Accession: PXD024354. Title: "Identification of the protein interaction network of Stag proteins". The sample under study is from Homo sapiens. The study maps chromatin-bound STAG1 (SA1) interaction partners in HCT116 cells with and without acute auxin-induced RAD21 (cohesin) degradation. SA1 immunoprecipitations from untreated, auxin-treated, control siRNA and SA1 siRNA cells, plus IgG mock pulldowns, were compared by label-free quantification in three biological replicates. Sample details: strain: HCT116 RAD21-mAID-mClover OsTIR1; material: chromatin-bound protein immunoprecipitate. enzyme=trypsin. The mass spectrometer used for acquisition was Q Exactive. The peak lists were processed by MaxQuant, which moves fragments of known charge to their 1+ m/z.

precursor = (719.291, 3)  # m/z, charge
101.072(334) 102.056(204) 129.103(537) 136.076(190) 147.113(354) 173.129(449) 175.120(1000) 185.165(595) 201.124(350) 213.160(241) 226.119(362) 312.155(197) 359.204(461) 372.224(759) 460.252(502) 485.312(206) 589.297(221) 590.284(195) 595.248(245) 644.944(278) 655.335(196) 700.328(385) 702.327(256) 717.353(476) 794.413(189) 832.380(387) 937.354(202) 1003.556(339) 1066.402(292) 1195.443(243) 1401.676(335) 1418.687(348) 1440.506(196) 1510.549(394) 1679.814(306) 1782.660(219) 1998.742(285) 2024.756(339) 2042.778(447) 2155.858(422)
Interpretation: LSEGSQPAEEEEDQETPSR + a calcium ion in place of two protons (+37.947 Da) (site open)
Confidence: 90%
Not ruled out: n/a
Protein: Apoptotic chromatin condensation inducer in the nucleus (ACIN1, Q9UKV3)
Position in protein: 239-257
Precursor neutral mass: 2154.851 Da
Marked peaks:
imm. Q	101.072
imm. E	102.056
a2	173.129
y1	175.120
b2	201.124
int. QP	226.119
b3-H2O	312.155
y3	359.204
y4	460.252
y5	589.297
y6-NH3	700.328
y6	717.353
y7	832.380
b9	937.354
b10	1066.402
b11	1195.443
y12-NH3	1440.506
y18-H2O	2024.756
y18	2042.778
parent	2155.858